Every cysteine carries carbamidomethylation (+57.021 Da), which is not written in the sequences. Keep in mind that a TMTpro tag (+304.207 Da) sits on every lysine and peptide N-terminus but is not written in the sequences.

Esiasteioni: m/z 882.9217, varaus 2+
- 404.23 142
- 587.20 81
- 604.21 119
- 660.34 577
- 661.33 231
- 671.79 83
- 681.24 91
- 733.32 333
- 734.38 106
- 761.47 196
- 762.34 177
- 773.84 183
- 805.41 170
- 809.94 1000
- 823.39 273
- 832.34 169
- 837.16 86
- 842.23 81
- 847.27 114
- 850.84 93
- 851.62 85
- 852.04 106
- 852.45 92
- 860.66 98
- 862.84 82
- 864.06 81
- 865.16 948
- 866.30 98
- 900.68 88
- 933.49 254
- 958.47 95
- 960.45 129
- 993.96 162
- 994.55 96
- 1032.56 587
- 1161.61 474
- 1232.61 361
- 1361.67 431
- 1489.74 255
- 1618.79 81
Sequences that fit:
1. EWNAQVEAEQEQ (very high)
Calculated monoisotopic mass: 1763.8287 Da
Explained intensity: 41%
Cleavages seen: 9 of 11
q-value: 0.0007
Neutral mass: 1763.829 Da
Specificity: one end was not made by the enzyme
Interpreted peaks:
m/z 404.23: y3
m/z 587.20: y5-NH3
m/z 604.21: y5
m/z 733.32: y6
m/z 734.38: b3
m/z 805.41: b4
m/z 832.34: y7
m/z 933.49: b5
m/z 960.45: y8
m/z 1032.56: b6
m/z 1161.61: b7
m/z 1232.61: b8
m/z 1361.67: b9
m/z 1489.74: b10
m/z 1618.79: b11

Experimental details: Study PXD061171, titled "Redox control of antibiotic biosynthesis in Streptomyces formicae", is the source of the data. Sample: Streptomyces formicae. Experimental condition: material: whole-cell biomass; medium: SFM agar; time: 5 days growth. enzyme=trypsin. Instrument and fragmentation method: Orbitrap Eclipse, CID. Fragment masses are of low resolution, good to about 0.5 m/z.